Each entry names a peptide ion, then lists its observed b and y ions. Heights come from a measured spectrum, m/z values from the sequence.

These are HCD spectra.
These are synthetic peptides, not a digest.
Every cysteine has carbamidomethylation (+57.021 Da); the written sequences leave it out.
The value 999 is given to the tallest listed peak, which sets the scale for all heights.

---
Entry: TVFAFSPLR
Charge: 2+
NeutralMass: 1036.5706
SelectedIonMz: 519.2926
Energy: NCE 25
masses: [175.119, 201.123, 348.192, 385.256, 419.229, 419.235, 468.769, 472.288, 566.297, 619.356, 690.393, 837.462]
heights: [37, 657, 168, 50, 398, 398, 40, 143, 54, 413, 312, 999]
label: ["y1", "b2", "b3", "y3", "b4", "y7++", "y8++", "y4", "b5", "y5", "y6", "y7"]

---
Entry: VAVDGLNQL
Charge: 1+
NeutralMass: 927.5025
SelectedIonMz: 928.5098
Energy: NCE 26
masses: [171.113, 260.160, 270.181, 374.203, 385.208, 442.230, 487.287, 544.309, 555.314, 659.336, 669.357, 758.404, 797.415, 829.441]
heights: [96, 212, 108, 607, 239, 153, 65, 234, 577, 400, 633, 342, 999, 65]
label: ["b2", "y2", "b3", "y3", "b4", "b5", "y4", "y5", "b6", "y6", "b7", "y7", "b8", "y8"]

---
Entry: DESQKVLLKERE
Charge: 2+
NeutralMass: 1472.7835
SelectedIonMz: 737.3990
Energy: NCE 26
masses: [148.060, 245.077, 304.162, 332.109, 433.204, 460.167, 507.819, 561.299, 571.848, 588.262, 615.364, 663.872, 674.383, 679.886, 687.331, 787.467, 800.415, 886.536, 913.499, 1014.631, 1041.594, 1142.689, 1170.636, 1229.721]
heights: [20, 286, 156, 106, 171, 142, 136, 383, 126, 86, 957, 251, 379, 999, 447, 837, 163, 845, 139, 325, 43, 55, 62, 56]
label: ["y1", "b2", "y2", "b3", "y3", "b4", "y8++", "y4", "y9++", "b5", "y10++", "b11++", "y5", "y11++", "b6", "y6", "b7", "y7", "b8", "y8", "b9", "y9", "b10", "y10"]

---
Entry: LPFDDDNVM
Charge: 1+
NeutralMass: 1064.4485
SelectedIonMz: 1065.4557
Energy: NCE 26
masses: [211.144, 358.213, 473.239, 588.266, 703.293, 708.250, 817.336, 855.319, 916.405, 952.372]
heights: [96, 80, 153, 225, 384, 36, 456, 44, 999, 318]
label: ["b2", "b3", "b4", "b5", "b6", "y6", "b7", "y7", "b8", "y8"]

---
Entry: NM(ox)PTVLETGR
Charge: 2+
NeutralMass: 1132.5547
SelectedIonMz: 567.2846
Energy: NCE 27
masses: [175.119, 232.140, 262.086, 333.188, 359.138, 436.745, 460.186, 462.231, 510.263, 575.315, 674.383, 775.431, 872.484]
heights: [7, 8, 469, 29, 4, 143, 6, 46, 38, 121, 60, 42, 999]
label: ["y1", "y2", "b2", "y3", "b3", "y8++", "b4", "y4", "y9++", "y5", "y6", "y7", "y8"]

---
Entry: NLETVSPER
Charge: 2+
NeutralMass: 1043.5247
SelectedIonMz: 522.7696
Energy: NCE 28
masses: [175.119, 228.134, 244.627, 304.162, 344.685, 357.177, 401.214, 409.206, 458.225, 465.748, 488.246, 557.293, 587.315, 644.325, 688.362, 817.405, 930.489]
heights: [42, 456, 2, 2, 5, 211, 130, 2, 63, 16, 418, 10, 251, 12, 678, 999, 12]
label: ["y1", "b2", "y4++", "y2", "y6++", "b3", "y3", "y7++", "b4", "y8++", "y4", "b5", "y5", "b6", "y6", "y7", "y8"]

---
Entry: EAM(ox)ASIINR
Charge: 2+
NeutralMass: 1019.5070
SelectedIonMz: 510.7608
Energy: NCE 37
masses: [175.119, 201.087, 258.169, 289.162, 348.122, 402.246, 410.721, 419.159, 446.239, 506.192, 515.330, 602.362, 673.399, 820.435, 891.472]
heights: [377, 115, 6, 364, 123, 715, 15, 4, 3, 4, 609, 999, 943, 48, 3]
label: ["y1", "b2", "y4++", "y2", "b3", "y3", "y7++", "b4", "y8++", "b5", "y4", "y5", "y6", "y7", "y8"]

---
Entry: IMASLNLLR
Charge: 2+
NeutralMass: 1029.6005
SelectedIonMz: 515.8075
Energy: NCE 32
masses: [175.119, 245.132, 288.203, 316.169, 515.330, 628.414, 630.328, 715.446, 786.483, 917.524]
heights: [121, 205, 51, 46, 270, 102, 29, 230, 999, 426]
label: ["y1", "b2", "y2", "b3", "y4", "y5", "b6", "y6", "y7", "y8"]

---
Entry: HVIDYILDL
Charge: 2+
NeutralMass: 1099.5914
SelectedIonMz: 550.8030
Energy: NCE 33
masses: [132.102, 237.135, 247.129, 465.246, 628.309, 741.393]
heights: [925, 331, 368, 283, 999, 762]
label: ["y1", "b2", "y2", "b4", "b5", "b6"]

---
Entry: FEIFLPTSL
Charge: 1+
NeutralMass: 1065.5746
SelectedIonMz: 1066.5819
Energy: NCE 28
masses: [219.134, 277.118, 320.182, 390.202, 417.234, 530.318, 537.271, 650.355, 935.487]
heights: [72, 465, 74, 841, 999, 219, 536, 63, 33]
label: ["y2", "b2", "y3", "b3", "y4", "y5", "b4", "b5", "b8"]

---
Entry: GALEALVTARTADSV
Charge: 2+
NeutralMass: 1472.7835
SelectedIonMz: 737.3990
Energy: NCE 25
masses: [118.086, 129.066, 205.118, 242.150, 320.145, 371.193, 391.182, 442.230, 491.788, 492.230, 516.788, 542.311, 552.306, 555.314, 577.830, 616.828, 635.344, 648.331, 654.382, 673.370, 678.859, 719.368, 755.430, 820.416, 826.467, 919.484, 982.568, 1032.568, 1083.616, 1103.605, 1154.653, 1232.648, 1269.680, 1345.732, 1356.712]
heights: [23, 8, 176, 237, 88, 190, 20, 428, 20, 68, 7, 40, 6, 487, 9, 19, 36, 238, 290, 23, 41, 379, 92, 999, 28, 880, 135, 448, 62, 334, 142, 110, 104, 7, 11]
label: ["y1", "b2", "y2", "b3", "y3", "b4", "y4", "b5", "b10++", "y5", "y10++", "b11++", "y11++", "b6", "b12++", "y12++", "b13++", "y6", "b7", "y13++", "b14++", "y7", "b8", "y8", "b9", "y9", "b10", "y10", "b11", "y11", "b12", "y12", "b13", "y13", "b14"]

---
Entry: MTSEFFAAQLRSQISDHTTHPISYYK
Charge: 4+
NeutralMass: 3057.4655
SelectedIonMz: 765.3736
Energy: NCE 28
masses: [147.113, 233.095, 310.176, 449.170, 454.237, 473.239, 560.271, 596.238, 623.814, 681.328, 725.371, 749.050, 770.408, 772.729, 821.752, 870.775, 907.467, 913.789, 942.800, 971.461, 975.462, 976.482, 1008.515, 1158.590]
heights: [134, 509, 101, 93, 35, 49, 75, 35, 167, 55, 126, 155, 213, 444, 741, 555, 113, 276, 999, 104, 61, 340, 74, 73]
label: ["y1", "b2", "y2", "b4", "y7++", "y3", "y4", "b5", "y10++", "y11++", "y18+++", "y19+++", "y6", "y20+++", "y21+++", "y22+++", "y7", "y23+++", "y24+++", "b25+++", "b17++", "y25+++", "y8", "y20++"]

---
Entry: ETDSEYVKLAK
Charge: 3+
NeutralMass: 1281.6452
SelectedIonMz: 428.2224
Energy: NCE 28
masses: [147.113, 218.150, 230.168, 231.098, 279.702, 331.234, 361.234, 425.755, 433.157, 459.329, 469.271, 526.785, 558.397, 577.309, 721.461, 850.503, 937.535]
heights: [166, 109, 52, 18, 45, 145, 265, 152, 6, 200, 769, 999, 214, 82, 318, 84, 24]
label: ["y1", "y2", "y4++", "b2", "y5++", "y3", "y6++", "y7++", "b4", "y4", "y8++", "y9++", "y5", "y10++", "y6", "y7", "y8"]

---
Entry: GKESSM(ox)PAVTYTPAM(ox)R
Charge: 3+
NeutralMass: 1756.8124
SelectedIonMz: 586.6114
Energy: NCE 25
masses: [186.124, 245.626, 296.150, 318.637, 367.163, 377.681, 393.191, 402.681, 428.205, 452.216, 489.230, 490.244, 502.740, 561.784, 584.271, 591.292, 634.795, 635.302, 636.266, 754.355, 804.356, 855.403, 903.424, 954.471, 1004.472, 1167.535, 1268.583]
heights: [96, 187, 147, 28, 117, 76, 24, 440, 63, 170, 16, 999, 269, 85, 62, 685, 172, 143, 301, 488, 251, 707, 313, 387, 176, 48, 19]
label: ["b2", "y4++", "y5++", "b6++", "b7++", "y6++", "y3", "b8++", "y7++", "b9++", "b5", "y4", "b10++", "y10++", "b11++", "y5", "b12++", "y11++", "b6", "y6", "b8", "y7", "b9", "y8", "b10", "b11", "b12"]